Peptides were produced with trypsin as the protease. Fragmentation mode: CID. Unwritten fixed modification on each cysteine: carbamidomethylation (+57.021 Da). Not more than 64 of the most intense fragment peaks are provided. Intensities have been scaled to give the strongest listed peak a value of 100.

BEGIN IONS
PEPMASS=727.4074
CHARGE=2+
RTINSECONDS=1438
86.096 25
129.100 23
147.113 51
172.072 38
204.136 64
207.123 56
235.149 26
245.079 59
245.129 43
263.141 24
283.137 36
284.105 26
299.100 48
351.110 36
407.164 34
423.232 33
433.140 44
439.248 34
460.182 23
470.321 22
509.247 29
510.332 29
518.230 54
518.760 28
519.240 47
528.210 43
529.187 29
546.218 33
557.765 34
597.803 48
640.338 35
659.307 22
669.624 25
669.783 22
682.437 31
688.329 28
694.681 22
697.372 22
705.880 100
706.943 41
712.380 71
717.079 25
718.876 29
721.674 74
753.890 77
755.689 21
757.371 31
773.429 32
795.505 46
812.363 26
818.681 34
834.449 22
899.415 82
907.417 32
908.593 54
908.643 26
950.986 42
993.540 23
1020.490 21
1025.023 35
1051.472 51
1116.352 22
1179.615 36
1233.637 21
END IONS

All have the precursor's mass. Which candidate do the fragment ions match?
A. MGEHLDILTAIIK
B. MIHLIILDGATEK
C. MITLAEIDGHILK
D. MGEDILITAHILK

Result: D, MGEDILITAHILK. The b and y ion matches total 2 for A, 2 for B, 4 for C and 9 for D.

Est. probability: 99%
What each peak is:
86.096 → imm(L/I)
147.113 → y1
433.140 → b4
510.332 → y4
518.230 → a5
528.210 → b5-H2O
546.218 → b5
597.803 → b11^2
659.307 → b6
682.437 → y6
795.505 → y7
908.593 → y8